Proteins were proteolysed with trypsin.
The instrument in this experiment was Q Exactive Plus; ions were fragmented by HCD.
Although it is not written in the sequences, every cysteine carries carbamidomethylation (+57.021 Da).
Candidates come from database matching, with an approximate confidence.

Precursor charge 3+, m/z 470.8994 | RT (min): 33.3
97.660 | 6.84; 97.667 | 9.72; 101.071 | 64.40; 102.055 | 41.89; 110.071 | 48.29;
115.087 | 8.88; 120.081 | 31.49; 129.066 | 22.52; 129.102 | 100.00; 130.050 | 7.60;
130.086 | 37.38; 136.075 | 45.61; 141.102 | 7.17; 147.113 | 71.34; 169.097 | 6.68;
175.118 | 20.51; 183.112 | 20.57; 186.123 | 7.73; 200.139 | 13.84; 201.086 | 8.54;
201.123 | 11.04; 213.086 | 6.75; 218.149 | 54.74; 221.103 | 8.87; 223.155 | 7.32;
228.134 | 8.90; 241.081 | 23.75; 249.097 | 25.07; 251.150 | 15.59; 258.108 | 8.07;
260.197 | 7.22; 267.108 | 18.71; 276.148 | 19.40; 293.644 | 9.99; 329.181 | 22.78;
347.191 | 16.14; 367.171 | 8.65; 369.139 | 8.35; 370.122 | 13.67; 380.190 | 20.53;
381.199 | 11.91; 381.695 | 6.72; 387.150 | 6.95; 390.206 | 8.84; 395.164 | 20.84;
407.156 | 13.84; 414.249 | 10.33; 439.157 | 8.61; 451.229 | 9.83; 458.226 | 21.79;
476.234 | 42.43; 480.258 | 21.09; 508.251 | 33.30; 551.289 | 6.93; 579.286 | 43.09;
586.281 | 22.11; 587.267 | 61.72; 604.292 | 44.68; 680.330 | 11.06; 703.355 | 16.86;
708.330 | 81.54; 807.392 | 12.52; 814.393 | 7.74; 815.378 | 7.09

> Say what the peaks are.
147.113 is y1 +K | 218.149 is y2 +A | 347.191 is y3 +E | 476.234 is y4 +E | 604.292 is y5 +Q | 703.355 is y6 +V | 129.066 is b2 +GA | 258.108 is b3 +E | 395.164 is b4 +H | 508.251 is b5 +L | 579.286 is b6 +A | 708.330 is b7 +Q(deam) | 807.392 is b8 +V | 129.102 is y1-H2O | 130.086 is y1-NH3 | 200.139 is y2-H2O | 201.123 is y2-NH3 | 329.181 is y3-H2O | 458.226 is y4-H2O | 586.281 is y5-H2O | 587.267 is y5-NH3 | 293.644 is y5-H2O++ | 814.393 is y7-H2O | 815.378 is y7-NH3 | 101.071 is a2 | 367.171 is a4 | 480.258 is a5 | 551.289 is a6 | 680.330 is a7 | 201.086 is int. AE | 223.155 is int. HL-CO | 228.134 is int. VQ | 249.097 is int. EH-H2O | 251.150 is int. HL | 267.108 is int. EH | 369.139 is int. QEE-H2O | 380.190 is int. EHL | 387.150 is int. QEE | 451.229 is int. AEHL | 102.055 is imm E | 110.071 is imm H

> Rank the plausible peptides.
GAEHLAQ(deam)VQEEAK
Confidence in the match: 0.99
Runners-up: none found

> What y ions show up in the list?
y1, y2, y3, y4, y5 and y6.

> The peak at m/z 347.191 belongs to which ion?
It is y3 at m/z 347.191: the last 3 residues (EAK), charge 1+.